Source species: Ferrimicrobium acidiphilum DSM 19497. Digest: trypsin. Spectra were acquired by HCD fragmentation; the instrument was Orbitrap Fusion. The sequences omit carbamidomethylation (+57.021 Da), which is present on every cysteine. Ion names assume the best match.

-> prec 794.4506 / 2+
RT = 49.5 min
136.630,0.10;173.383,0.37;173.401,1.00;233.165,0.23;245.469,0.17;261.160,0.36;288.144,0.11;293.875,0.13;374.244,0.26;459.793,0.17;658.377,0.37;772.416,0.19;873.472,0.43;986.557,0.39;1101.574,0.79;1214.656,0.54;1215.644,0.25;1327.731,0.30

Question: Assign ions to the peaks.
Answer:
658.377 → y6+
772.416 → y7+
873.472 → y8+
986.557 → y9+
1101.574 → y10+
1214.656 → y11+
1327.731 → y12+
261.160 → b2+
374.244 → b3+
233.165 → a2+

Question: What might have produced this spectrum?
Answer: FLLLDLTNPLAAMR (confidence 99%)

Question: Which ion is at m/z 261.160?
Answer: m/z 261.160 = b2+; the first 2 residues (FL), charge 1+.